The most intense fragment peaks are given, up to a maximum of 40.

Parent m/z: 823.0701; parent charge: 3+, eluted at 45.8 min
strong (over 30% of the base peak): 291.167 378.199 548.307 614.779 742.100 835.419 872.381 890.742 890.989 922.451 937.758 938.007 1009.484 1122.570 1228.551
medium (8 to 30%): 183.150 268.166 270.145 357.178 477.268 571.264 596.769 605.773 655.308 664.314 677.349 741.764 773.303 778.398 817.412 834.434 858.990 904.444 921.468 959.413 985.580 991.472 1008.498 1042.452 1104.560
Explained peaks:
y3 +GSK: 291.167
y4 +S: 378.199
y5 +V: 477.268
y6 +A: 548.307
y7 +Q(+0.98): 677.349
y8 +T: 778.398
y9 +G: 835.419
y10 +S: 922.451
y11 +S: 1009.484
y12 +L: 1122.570
b7: 872.381
b8 +S: 959.413
y9-H2O: 817.412
y10-H2O: 904.444
y11-H2O: 991.472
y12-H2O: 1104.560
b9-H2O: 1042.452
b10-H2O(2+): 571.264
b11-H2O: 1228.551
b11-H2O(2+): 614.779
b12-H2O(2+): 664.314
Match: YEHDDIVSTVSVLSSGTQ(+0.98)AVSGSK
Reliability: 0.99
Modified residues: deamidation on Q18; Explained intensity: 62%; Backbone bonds with an ion: 12 of 23; Protein: Methylosome protein WDR77 (WDR77, Q9BQA1); Neutral mass: 2466.188 Da; Order not shown by the fragments: Y1-V7, T9-V12, G22-K24

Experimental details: The sample under study is from Homo sapiens. The peptides result from digestion with trypsin. Fragmentation technique: HCD.